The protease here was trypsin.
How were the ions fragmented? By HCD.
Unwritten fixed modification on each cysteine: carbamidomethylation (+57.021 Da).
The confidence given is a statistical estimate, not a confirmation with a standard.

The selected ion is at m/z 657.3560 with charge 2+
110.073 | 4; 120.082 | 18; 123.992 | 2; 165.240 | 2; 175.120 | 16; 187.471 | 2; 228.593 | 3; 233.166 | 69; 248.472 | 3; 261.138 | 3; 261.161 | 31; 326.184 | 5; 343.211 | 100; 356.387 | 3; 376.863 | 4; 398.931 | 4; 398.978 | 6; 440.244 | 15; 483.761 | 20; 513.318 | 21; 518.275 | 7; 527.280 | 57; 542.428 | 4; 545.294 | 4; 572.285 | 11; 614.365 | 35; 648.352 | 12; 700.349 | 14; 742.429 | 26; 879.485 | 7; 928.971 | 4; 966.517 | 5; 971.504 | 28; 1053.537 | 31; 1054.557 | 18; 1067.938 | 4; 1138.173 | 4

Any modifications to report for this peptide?
Negative.

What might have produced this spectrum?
{"FISSHQTGIPAR": 0.99}

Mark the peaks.
imm(H) 110.073, imm(F) 120.082, y(1) 175.120, a(2) 233.166, b(2) 261.161, y(3)-NH3 326.184, y(3) 343.211, y(8)²⁺ 440.244, y(9)²⁺ 483.761, y(5) 513.318, y(10)-H2O²⁺ 518.275, y(10)²⁺ 527.280, b(5) 572.285, y(6) 614.365, parent-H2O²⁺ 648.352, b(6) 700.349, y(7) 742.429, y(8) 879.485, y(9) 966.517, b(9) 971.504, y(10) 1053.537